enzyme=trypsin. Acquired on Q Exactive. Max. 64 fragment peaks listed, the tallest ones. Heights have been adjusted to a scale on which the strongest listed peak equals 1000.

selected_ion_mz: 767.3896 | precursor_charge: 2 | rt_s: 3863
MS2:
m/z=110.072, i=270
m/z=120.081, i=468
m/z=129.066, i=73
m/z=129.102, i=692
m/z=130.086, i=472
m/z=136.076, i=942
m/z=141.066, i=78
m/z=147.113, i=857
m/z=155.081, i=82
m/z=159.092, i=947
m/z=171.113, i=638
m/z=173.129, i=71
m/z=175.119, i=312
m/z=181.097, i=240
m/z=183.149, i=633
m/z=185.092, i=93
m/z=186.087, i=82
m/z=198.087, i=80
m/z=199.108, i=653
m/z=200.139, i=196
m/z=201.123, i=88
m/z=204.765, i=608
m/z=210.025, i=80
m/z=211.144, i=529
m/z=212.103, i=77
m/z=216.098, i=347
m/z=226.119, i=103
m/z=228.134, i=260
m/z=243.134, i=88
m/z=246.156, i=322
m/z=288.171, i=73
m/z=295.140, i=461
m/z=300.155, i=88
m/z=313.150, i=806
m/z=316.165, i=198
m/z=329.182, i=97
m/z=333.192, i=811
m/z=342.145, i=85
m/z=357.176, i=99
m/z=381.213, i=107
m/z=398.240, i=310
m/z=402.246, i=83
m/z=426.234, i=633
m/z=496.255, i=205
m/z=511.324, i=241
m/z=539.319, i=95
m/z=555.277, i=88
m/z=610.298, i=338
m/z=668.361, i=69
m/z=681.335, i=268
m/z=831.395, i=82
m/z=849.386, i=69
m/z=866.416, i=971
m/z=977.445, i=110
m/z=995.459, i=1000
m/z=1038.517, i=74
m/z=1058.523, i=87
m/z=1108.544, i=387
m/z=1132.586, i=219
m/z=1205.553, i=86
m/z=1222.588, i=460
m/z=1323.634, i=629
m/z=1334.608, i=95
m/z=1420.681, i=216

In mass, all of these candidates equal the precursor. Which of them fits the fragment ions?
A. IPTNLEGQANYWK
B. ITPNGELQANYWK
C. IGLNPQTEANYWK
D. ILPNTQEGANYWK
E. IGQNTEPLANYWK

It's A: IPTNLEGQANYWK. Ion types: b and y; matched: 16 for A, 10 for B, 9 for C, 9 for D and 8 for E.

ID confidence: high
Assignments: 129.102 [y1-H2O]; 130.086 [y1-NH3]; 136.076 [immonium Y]; 147.113 [y1]; 159.092 [immonium W]; 171.113 [internal PT-CO]; 181.097 [internal PT-H2O]; 183.149 [a2]; 186.087 [internal GQ]; 198.087 [internal TN-H2O]; 199.108 [internal PT]; 200.139 [internal NL-CO]; 211.144 [b2]; 216.098 [internal TN]; 228.134 [internal NL]; 243.134 [internal LE]; 295.140 [internal PTN-H2O]; 300.155 [internal LEG]; 313.150 [internal PTN]; 316.165 [y2-NH3]; 329.182 [internal TNL]; 333.192 [y2]; 357.176 [internal NLE]; 398.240 [a4]; 426.234 [b4]; 496.255 [y3]; 511.324 [a5]; 539.319 [b5]; 555.277 [internal PTNLE]; 610.298 [y4]; 668.361 [b6]; 681.335 [y5]; 849.386 [y7-NH3]; 866.416 [y7]; 977.445 [y8-H2O]; 995.459 [y8]; 1038.517 [b10]; 1108.544 [y9]; 1205.553 [y10-NH3]; 1222.588 [y10]; 1323.634 [y11]; 1420.681 [y12]